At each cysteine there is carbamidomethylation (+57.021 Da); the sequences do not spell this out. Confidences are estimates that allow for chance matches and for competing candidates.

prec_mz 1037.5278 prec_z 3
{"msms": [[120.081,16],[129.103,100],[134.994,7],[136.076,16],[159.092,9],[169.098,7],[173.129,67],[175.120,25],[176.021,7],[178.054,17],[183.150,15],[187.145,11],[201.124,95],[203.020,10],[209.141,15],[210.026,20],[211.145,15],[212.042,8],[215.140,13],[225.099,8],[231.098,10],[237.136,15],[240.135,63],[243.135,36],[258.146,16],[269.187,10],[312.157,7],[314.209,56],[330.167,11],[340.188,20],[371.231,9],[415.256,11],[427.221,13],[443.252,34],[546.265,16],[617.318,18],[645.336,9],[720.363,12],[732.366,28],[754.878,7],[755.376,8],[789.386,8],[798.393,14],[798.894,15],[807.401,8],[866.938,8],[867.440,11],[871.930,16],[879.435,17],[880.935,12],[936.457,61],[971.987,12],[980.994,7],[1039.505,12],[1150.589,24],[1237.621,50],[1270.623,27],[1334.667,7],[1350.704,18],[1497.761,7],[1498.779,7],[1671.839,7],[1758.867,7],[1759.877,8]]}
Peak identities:
y1	175.12
y4	546.27
y5	645.34
y6	732.37
y7	879.44
y8	936.46
y10	1150.59
y11	1237.62
y12	1350.70
y15	1671.84
y16	1758.87
y23++	1270.62
y24++	1334.67
b2	201.12
b3	314.21
b4	443.25
b13++	720.36
b15++	807.40
b16++	880.94
b18++	980.99
b14-H2O++	754.88
b14-NH3++	755.38
b15-H2O++	798.39
b16-H2O++	871.93
b18-H2O++	971.99
a2	173.13
a4	415.26
internal LT-CO	187.15
internal LT	215.14
internal SH	225.10
internal EK-H2O	240.14
internal LE	243.14
internal EK	258.15
internal SEL-H2O	312.16
internal SEL	330.17
internal LEK	371.23
internal PSEL	427.22
F immonium	120.08
b15-H2O++ isotope	798.89
y16 isotope	1759.88
Sequence: SLLEKPSELMSHSSSFLSLTGFSVNQER (prob. 0.99)
Mods: none
Formula: C135H216N36O46S
Theoretical neutral mass: 3109.5390 Da
Mass error: +7.2 ppm
Intensity explained: 70%
Cleavages seen: 16 of 27
From protein: Nonsense-mediated mRNA decay factor SMG7 (Smg7, Q5RJH6)
Position in protein: 917-944
Order not shown by the fragments: S1-L2, P6-H12, L19-T20, N25-E27

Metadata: The origin of the sample is Mus musculus. Recorded for this sample: material: testis lysate; treatment: immunoprecipitation with anti-SMG7. The proteins had been digested by trypsin. Mass spectrometer LTQ Orbitrap Elite, fragmentation HCD.